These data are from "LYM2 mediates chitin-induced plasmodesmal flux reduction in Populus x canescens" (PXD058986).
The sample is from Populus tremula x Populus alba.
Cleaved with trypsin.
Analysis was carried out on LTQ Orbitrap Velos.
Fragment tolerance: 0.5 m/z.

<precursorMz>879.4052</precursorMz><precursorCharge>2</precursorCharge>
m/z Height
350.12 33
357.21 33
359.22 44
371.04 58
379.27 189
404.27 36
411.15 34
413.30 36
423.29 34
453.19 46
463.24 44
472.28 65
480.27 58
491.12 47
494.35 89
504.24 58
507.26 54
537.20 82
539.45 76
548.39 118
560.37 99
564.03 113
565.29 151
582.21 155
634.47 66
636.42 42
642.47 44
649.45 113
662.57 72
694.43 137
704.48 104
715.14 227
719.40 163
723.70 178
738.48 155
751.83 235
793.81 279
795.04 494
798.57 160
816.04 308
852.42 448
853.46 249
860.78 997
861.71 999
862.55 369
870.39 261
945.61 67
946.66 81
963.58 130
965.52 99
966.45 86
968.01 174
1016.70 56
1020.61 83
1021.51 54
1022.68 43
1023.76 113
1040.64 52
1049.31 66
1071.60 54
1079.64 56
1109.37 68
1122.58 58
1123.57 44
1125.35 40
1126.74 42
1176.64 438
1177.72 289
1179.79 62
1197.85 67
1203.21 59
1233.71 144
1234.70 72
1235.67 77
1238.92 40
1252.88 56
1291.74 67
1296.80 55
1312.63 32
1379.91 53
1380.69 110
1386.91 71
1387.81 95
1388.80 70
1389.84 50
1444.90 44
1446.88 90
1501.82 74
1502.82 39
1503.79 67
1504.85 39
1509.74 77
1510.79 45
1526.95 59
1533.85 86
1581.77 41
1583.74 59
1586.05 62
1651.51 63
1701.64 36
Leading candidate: (cam)-AQGGPGGPGGLGGPM(ox)DFGR [fair]
Assignments: 379.27 -> y3, 494.35 -> y4, 507.26 -> b6-H2O, 565.29 -> b7-NH3, 582.21 -> b7, 662.57 -> b8-NH3, 694.43 -> y15 2+, 719.40 -> b9-NH3, 738.48 -> y6, 751.83 -> y17 2+, 852.42 -> y8, 853.46 -> y8 iso1, 870.39 -> precursor-H2O 2+, 945.61 -> b12-H2O, 946.66 -> b12-NH3, 963.58 -> b12, 965.52 -> y9, 1020.61 -> b13, 1021.51 -> b13 iso1, 1079.64 -> y11, 1176.64 -> y12, 1177.72 -> y12 iso1, 1233.71 -> y13, 1234.70 -> y13 iso1, 1387.81 -> y15, 1388.80 -> y15 iso1, 1444.90 -> y16, 1501.82 -> y17, 1502.82 -> y17 iso1, 1509.74 -> b17-NH3, 1510.79 -> b17-NH3 iso1, 1526.95 -> b17, 1583.74 -> b18